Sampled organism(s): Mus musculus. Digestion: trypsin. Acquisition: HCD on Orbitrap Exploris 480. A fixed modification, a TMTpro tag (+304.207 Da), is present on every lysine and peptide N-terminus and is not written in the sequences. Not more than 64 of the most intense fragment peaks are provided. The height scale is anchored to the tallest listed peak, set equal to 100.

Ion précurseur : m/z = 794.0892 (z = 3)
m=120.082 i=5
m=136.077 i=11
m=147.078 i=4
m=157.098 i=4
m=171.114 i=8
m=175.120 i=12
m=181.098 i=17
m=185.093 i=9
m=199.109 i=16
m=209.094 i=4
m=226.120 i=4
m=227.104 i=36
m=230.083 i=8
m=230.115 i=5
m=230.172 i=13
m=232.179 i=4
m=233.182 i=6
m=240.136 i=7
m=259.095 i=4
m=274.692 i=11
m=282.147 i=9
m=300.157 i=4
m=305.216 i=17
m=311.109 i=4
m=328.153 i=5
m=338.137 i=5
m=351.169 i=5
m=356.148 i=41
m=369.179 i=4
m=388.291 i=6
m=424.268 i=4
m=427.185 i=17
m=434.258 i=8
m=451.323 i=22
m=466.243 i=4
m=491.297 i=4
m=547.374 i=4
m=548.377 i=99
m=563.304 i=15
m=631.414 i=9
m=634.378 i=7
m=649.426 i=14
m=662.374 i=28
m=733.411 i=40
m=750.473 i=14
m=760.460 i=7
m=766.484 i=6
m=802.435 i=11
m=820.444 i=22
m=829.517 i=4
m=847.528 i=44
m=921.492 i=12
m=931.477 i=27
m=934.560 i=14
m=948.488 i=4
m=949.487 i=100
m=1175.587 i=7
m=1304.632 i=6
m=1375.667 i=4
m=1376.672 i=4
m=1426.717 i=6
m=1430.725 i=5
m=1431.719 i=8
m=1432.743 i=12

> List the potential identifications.
1. EEVASEPEEAASPTTPK (0.99)

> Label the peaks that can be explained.
157.098 = int(SP-CO) | 171.114 = int(VA) | 181.098 = int(PT-H2O) | 185.093 = int(SP) | 199.109 = int(PT) | 209.094 = int(EP-H2O) | 227.104 = int(EP) | 230.115 = int(AAS) | 259.095 = int(EE) | 274.692 = y2 2+ | 282.147 = int(EVA-H2O) | 300.157 = int(EVA) | 305.216 = whole tag | 338.137 = int(EPE-H2O) | 356.148 = int(EPE) | 424.268 = y5 2+ | 427.185 = int(PEEA) | 434.258 = b1 | 451.323 = y1 | 548.377 = y2 | 563.304 = b2 | 631.414 = y3-H2O | 634.378 = a3 | 649.426 = y3 | 662.374 = b3 | 733.411 = b4 | 750.473 = y4 | 802.435 = b5-H2O | 820.444 = b5 | 829.517 = y5-H2O | 847.528 = y5 | 921.492 = a6 | 931.477 = b6-H2O | 934.560 = y6 | 949.487 = b6 | 1175.587 = b8 | 1304.632 = b9 | 1375.667 = b10 | 1376.672 = b10 M+1

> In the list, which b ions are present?
b1, b2, b3, b4, b5, b6, b8, b9 and b10.

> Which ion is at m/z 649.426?
That's y3 at m/z 649.426, in other words the last 3 residues (TPK), charge 1+.